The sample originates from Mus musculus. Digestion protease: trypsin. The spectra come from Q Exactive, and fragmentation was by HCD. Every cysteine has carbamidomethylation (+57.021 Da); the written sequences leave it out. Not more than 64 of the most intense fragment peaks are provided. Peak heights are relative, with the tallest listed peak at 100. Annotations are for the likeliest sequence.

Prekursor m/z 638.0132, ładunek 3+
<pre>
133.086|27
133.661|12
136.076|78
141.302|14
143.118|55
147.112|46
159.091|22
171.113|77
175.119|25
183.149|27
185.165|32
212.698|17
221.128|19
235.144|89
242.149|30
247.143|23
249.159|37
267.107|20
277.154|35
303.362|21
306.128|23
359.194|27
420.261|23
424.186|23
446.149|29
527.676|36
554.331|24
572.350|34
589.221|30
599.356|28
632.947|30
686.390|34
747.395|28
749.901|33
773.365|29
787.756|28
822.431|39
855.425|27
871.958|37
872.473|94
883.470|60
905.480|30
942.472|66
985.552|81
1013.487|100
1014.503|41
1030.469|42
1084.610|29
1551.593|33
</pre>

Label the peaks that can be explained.
143.118: a2
147.112: y1
159.091: Imm-W
171.113: b2
554.331: y5-H2O
572.350: y5
599.356: y10^2
686.390: y6
749.901: y13^2
872.473: y7
883.470: b17^2
985.552: y8
1084.610: y9

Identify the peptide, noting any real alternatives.
1) VAVGSDADLVIWNPRATK, confident, 99%

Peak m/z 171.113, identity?
m/z 171.113 is labelled b2, which refers to the first 2 residues (VA), charge 1+.